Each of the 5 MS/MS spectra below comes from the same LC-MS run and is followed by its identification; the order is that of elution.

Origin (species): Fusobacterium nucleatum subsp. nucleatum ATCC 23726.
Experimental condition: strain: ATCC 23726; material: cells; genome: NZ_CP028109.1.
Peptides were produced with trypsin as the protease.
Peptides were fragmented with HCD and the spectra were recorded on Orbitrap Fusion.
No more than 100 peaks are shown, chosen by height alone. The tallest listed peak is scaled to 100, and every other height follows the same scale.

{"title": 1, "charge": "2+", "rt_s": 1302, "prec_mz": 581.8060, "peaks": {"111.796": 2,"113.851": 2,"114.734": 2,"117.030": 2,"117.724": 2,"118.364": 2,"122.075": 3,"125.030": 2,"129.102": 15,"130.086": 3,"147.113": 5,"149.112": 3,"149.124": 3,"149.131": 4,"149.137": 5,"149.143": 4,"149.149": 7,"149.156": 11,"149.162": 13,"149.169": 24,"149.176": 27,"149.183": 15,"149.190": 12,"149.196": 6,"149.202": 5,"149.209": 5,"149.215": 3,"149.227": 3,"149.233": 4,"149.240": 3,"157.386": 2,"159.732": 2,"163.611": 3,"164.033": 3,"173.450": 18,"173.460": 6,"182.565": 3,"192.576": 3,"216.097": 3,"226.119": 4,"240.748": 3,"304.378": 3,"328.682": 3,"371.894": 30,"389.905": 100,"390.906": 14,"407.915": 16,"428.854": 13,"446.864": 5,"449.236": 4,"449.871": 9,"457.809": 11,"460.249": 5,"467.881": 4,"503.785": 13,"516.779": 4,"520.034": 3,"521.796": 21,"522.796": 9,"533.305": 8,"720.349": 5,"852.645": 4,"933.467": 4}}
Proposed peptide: KTNVGVDSTNK [0.90]
Error: -1.3 ppm; Share of listed intensity explained: 7%; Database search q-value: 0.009
Peak annotations: 147.113 y1 +K; 449.236 y4 +STN; 720.349 y7 +GVD; 933.467 y9 +NV; 129.102 y1-H2O; 130.086 y1-NH3

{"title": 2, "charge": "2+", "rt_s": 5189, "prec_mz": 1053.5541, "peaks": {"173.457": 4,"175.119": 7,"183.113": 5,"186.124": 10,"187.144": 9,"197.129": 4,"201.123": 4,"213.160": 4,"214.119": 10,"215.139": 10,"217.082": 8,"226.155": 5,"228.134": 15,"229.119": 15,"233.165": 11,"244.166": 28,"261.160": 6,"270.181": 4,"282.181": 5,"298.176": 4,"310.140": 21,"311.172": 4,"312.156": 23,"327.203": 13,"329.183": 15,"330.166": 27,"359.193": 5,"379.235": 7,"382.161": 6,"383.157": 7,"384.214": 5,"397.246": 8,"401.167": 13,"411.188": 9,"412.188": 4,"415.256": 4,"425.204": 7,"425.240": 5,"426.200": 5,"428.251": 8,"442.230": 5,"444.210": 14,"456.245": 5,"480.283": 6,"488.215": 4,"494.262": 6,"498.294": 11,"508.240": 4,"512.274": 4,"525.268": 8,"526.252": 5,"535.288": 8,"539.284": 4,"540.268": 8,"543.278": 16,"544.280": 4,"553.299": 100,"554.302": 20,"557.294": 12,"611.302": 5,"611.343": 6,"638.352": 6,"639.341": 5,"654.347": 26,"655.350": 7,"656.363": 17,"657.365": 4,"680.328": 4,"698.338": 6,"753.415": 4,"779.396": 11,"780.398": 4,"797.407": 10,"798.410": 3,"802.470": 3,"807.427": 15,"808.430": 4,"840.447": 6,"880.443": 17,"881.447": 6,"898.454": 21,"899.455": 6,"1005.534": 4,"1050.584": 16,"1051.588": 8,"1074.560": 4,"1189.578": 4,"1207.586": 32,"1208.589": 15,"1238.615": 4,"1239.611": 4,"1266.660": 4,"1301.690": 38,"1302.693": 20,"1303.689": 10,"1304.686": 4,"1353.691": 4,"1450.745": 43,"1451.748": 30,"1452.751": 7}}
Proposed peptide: LDTLNVPSSEPLSVTPPDPK [0.99]
Error: +2.1 ppm; Share of listed intensity explained: 62%; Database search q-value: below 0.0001
Peak annotations: 244.166 y2 +PK; 359.193 y3 +D; 456.245 y4 +P; 553.299 y5 +P; 654.347 y6 +T; 1050.584 y10; 1450.745 y14; 229.119 b2 +LD; 330.166 b3 +T; 557.294 b5 +LN; 656.363 b6 +V; 753.415 b7 +P; 840.447 b8 +S; 1266.660 b12; 1353.691 b13 +S; 226.155 y2-H2O; 535.288 y5-H2O; 312.156 b3-H2O; 425.240 b4-H2O; 539.284 b5-H2O; 540.268 b5-NH3; 638.352 b6-H2O; 639.341 b6-NH3; 201.123 a2; 186.124 internal NV-CO; 187.144 internal TL-CO; 197.129 internal VP; 214.119 internal NV; 215.139 internal TL; 217.082 internal DT; 228.134 internal LN; 298.176 internal PLS; 310.140 internal PPD; 311.172 internal NVP; 327.203 internal LNV; 329.183 internal TLN; 397.246 internal PLSV; 401.167 internal PSSE; 411.188 internal TPPD; 428.251 internal TLNV; 444.210 internal DTLN; 498.294 internal PLSVT; 611.302 internal PSSEPL; 412.188 internal TPPD 13C; 554.302 y5 13C; 655.350 y6 13C; 657.365 b6 13C; 1051.588 y10 13C; 1451.748 y14 13C; 1452.751 y14 13C2

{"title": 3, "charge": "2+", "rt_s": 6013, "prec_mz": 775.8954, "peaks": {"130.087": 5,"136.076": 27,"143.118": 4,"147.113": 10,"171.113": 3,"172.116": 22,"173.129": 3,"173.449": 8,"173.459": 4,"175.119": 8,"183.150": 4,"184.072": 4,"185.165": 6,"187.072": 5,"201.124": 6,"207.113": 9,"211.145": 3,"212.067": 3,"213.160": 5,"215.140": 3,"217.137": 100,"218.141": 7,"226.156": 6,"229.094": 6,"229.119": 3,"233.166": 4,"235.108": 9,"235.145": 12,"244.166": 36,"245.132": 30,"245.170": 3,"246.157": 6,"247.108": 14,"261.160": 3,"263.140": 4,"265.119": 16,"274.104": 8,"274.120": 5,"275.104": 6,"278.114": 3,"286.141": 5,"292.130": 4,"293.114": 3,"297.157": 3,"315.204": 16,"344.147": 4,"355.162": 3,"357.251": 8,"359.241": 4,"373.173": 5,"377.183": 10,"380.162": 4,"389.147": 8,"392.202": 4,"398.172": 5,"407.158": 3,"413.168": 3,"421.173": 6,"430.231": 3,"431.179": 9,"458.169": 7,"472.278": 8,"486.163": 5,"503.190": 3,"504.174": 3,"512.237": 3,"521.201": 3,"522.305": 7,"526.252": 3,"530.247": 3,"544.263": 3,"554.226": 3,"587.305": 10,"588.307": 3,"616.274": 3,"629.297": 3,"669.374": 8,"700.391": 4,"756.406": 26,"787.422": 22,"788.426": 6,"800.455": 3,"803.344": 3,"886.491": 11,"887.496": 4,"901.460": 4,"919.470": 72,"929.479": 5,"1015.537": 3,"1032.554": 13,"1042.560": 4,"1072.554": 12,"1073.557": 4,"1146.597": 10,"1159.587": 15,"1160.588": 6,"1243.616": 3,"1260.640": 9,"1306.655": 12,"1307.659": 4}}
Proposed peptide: MIFSGEVSIDDLPK [0.99]
Error: +4.2 ppm; Share of listed intensity explained: 44%; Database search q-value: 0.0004
Peak annotations: 147.113 y1 +K; 244.166 y2 +P; 357.251 y3 +L; 472.278 y4 +D; 587.305 y5 +D; 700.391 y6 +I; 787.422 y7 +S; 886.491 y8 +V; 1015.537 y9 +E; 1072.554 y10 +G; 1159.587 y11 +S; 1306.655 y12 +F; 245.132 b2 +MI; 392.202 b3 +F; 130.087 y1-NH3; 226.156 y2-H2O; 217.137 a2; 274.104 internal SGE; 274.120 internal FSG-H2O; 286.141 internal GEV; 292.130 internal FSG; 344.147 internal IDD; 373.173 internal SGEV; 421.173 internal FSGE; 431.179 internal SIDD; 218.141 a2 13C; 245.170 y2 13C; 588.307 y5 13C; 788.426 y7 13C; 887.496 y8 13C; 1073.557 y10 13C; 1160.588 y11 13C; 1307.659 y12 13C
Further peaks fit a co-eluting peptide: EYNNIYSFYLAR, 2+, precursor 776.88. Ions: 175.119 y1; 246.157 y2; 293.114 b2; 359.241 y3; 407.158 b3; 521.201 b4; 522.305 y4; 669.374 y5; 756.406 y6; 919.470 y7; 1032.554 y8; 1146.597 y9; 1260.640 y10

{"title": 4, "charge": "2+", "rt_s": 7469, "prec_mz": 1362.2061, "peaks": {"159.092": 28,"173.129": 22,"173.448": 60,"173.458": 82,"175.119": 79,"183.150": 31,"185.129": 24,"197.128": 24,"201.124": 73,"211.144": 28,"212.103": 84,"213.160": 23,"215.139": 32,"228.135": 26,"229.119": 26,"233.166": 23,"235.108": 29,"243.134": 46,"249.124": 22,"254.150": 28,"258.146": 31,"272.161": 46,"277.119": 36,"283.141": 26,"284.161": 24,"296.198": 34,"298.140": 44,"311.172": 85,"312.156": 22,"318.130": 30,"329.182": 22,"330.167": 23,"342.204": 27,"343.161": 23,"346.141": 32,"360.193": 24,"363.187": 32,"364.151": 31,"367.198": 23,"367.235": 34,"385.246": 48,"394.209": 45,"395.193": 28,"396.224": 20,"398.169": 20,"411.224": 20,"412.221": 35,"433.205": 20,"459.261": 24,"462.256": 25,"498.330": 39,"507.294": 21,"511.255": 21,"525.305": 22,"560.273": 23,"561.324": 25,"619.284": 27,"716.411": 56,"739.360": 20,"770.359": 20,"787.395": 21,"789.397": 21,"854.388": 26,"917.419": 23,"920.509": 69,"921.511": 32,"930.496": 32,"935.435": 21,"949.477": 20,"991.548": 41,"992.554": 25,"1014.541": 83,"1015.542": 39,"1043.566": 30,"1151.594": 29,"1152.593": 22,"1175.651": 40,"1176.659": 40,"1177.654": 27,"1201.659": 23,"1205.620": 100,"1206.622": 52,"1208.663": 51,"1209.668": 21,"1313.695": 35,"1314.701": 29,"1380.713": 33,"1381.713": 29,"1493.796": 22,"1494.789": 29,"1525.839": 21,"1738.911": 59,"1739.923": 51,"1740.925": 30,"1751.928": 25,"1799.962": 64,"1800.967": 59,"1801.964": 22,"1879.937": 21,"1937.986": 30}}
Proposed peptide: EFSLTDLEILNDDLGKPYVVVSEK [0.90]
Error: +0.9 ppm; Share of listed intensity explained: 12%; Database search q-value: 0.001
Peak annotations: 363.187 y3 +SEK; 462.256 y4 +V; 561.324 y5 +V; 920.509 y8 +PYV; 277.119 b2 +EF; 364.151 b3 +S; 935.435 b8; 258.146 y2-H2O; 346.141 b3-H2O; 560.273 b5-H2O; 917.419 b8-H2O; 249.124 a2; 921.511 y8 13C

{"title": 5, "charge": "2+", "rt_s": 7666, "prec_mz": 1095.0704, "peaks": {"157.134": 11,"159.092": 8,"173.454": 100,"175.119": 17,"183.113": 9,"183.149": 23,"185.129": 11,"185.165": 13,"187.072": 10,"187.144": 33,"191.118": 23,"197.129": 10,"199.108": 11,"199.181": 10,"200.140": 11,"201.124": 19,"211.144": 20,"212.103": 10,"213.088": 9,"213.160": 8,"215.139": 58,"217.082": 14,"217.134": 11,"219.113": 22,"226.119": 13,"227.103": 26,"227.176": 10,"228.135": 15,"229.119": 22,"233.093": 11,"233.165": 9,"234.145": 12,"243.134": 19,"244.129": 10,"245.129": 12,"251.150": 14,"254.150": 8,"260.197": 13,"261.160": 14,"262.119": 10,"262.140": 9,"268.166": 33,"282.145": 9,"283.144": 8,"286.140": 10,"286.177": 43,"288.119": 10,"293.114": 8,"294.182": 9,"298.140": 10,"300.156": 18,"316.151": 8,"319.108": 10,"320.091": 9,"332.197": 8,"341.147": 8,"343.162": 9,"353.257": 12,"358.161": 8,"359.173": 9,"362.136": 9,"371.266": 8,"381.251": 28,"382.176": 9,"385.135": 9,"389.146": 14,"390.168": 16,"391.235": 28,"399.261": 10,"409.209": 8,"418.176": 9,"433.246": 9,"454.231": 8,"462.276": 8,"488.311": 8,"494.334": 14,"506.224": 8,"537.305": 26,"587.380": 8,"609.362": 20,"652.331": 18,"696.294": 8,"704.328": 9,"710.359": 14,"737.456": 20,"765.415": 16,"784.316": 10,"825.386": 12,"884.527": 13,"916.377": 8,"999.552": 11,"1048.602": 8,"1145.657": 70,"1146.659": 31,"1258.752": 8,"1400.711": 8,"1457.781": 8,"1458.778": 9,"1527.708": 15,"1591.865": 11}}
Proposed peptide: AFYSEADFIPGLIIDKFDK [0.90]
Error: +7.8 ppm; Share of listed intensity explained: 19%; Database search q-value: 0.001
Peak annotations: 262.140 y2 +DK; 409.209 y3 +F; 537.305 y4 +K; 652.331 y5 +D; 765.415 y6 +I; 1048.602 y9 +GLI; 1145.657 y10 +P; 1258.752 y11 +I; 1591.865 y14 +ADF; 219.113 b2 +AF; 382.176 b3 +Y; 784.316 b7; 244.129 y2-H2O; 191.118 a2; 1146.659 y10 13C